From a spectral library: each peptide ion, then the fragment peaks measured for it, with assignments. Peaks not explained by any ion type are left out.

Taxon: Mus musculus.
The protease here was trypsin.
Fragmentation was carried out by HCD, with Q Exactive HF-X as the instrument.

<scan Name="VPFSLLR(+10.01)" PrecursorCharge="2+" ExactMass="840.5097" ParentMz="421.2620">
<mz_values>70.0658 72.0814 86.0970 120.0809 169.1334 197.1287 217.1335 245.1282 362.7218 371.7277 411.2971 498.3270 645.3953 742.4464</mz_values>
<intensity_values>76.5 32.5 100.0 17.6 15.1 12.5 34.3 11.6 5.2 53.5 5.7 45.4 47.9 14.4</intensity_values>
<ion>"Imm-P" "Imm-V" "Imm-L/I" "Imm-F" "a2" "b2" "int(PF-CO)" "int(PF)" "y6-H2O(2+)" "y6(2+)" "y3" "y4" "y5" "y6"</ion>
</scan>
Confidence in the match: 98%

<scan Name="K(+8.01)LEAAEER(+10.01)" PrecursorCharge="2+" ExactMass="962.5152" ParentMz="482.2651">
<mz_values>84.0449 86.0971 102.0557 250.1999 314.1685 514.2513 585.2856 714.3282 827.4158</mz_values>
<intensity_values>31.5 100.0 41.4 9.4 25.4 10.1 25.7 74.6 55.2</intensity_values>
<ion>"Imm-E-H2O" "Imm-L/I" "Imm-E" "b2" "y2" "y4" "y5" "y6" "y7"</ion>
</scan>
Confidence in the match: 99%

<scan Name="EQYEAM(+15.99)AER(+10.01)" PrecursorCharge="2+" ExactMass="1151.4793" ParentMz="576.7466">
<mz_values>84.0451 101.0714 102.0555 136.0758 185.1275 240.0980 258.1086 314.1694 364.1492 385.2067 403.1611 468.2437 539.2820 603.2798 668.3239 732.3223 831.3868 895.3860</mz_values>
<intensity_values>45.3 31.8 24.8 100.0 23.0 82.4 26.7 8.0 5.5 20.4 15.5 11.7 33.7 48.1 24.3 33.1 40.0 37.7</intensity_values>
<ion>"Imm-E-H2O" "Imm-Q" "a1" "Imm-Y" "y1" "b2-H2O" "b2" "y2" "int(YEA)" "y3" "b3-H2O" "y4-CH4SO" "y5-CH4SO" "y5" "y6-CH4SO" "y6" "y7-CH4SO" "y7"</ion>
</scan>
Confidence in the match: 99%

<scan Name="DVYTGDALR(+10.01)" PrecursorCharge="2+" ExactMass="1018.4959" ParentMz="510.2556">
<mz_values>72.0815 74.0607 86.0970 136.0758 185.1277 187.1079 215.1027 369.2525 541.2987 642.3442 787.3988 805.4077</mz_values>
<intensity_values>37.0 6.2 74.9 100.0 35.5 82.2 18.3 14.2 29.6 27.7 3.9 27.9</intensity_values>
<ion>"Imm-V" "Imm-T" "Imm-L/I" "Imm-Y" "y1" "a2" "b2" "y3" "y5" "y6" "y7-H2O" "y7"</ion>
</scan>
Confidence in the match: 99%